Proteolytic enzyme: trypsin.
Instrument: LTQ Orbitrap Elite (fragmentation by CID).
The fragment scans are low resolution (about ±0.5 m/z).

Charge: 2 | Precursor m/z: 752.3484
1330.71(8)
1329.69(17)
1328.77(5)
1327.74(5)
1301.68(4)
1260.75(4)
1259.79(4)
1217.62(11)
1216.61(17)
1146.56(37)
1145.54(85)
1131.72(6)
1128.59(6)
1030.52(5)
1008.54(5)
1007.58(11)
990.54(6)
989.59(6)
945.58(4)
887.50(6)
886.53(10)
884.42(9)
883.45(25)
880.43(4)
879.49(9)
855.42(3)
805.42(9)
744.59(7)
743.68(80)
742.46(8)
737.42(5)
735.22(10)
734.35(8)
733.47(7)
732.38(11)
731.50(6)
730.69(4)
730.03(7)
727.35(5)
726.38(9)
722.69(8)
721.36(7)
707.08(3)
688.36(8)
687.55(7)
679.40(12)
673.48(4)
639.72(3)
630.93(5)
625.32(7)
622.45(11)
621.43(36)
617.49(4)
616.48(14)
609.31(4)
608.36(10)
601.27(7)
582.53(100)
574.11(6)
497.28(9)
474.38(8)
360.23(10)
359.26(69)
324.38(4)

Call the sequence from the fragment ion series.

The precursor, m/z 752.3484 with charge state 2+, has neutral mass 1502.682 Da.

Starting from water plus a proton (19.018), the y series reads from the C-terminus:
y? 359.26: +340.24 = unidentified residues
y? 474.38: +115.12 = D
y? 621.43: +147.05 = F
y? 879.49: +258.06 = maybe E + E
y? 1007.58: +128.09 = K/Q
MH+ minus the last y ion: 496.11 = unidentified residues

For the b series, read from the N-terminus and start from a proton (1.007):
b? 497.28: +496.27 = unidentified residues
b? 625.32: +128.04 = K/Q
b? 883.45: +258.13 = maybe E + E
b? 1030.52: +147.07 = F
b? 1145.54: +115.02 = D
b? 1216.61: +71.07 = A
b? 1329.69: +113.08 = L/I
Delta (MH+ - H2O - last b): 155.99 = R

These steps get as far as {496.27}(K/Q){258.13}FDALR, leaving the gaps open. Read L as L or I.

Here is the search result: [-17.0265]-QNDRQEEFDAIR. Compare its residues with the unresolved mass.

496.27 Da is [-17.0265]-QNDR, whose residues add up to 496.203.
258.13 Da is EE, whose residues add up to 258.085.
Whole peptide: calculated 1502.675 Da, measured 1502.682.

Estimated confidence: secure, 99%
Ions assigned: 359.26 is y3, 474.38 is y4, 621.43 is y5, 879.49 is y7, 1007.58 is y8, 582.53 is y9++, 497.28 is b4, 625.32 is b5, 883.45 is b7, 1030.52 is b8, 1145.54 is b9, 1216.61 is b10, 1329.69 is b11, 732.38 is y6-H2O, 989.59 is y8-H2O, 990.54 is y8-NH3, 608.36 is b5-NH3, 737.42 is b6-NH3, 1128.59 is b9-NH3, 726.38 is a6, 855.42 is a7, 1301.68 is a11, 743.68 is prec-H2O++, 360.23 is y3 isotope, 609.31 is b5-NH3 isotope, 622.45 is y5 isotope, 880.43 is y7 isotope, 884.42 is b7 isotope, 1008.54 is y8 isotope, 1146.56 is b9 isotope, 1217.62 is b10 isotope, 1330.71 is b11 isotope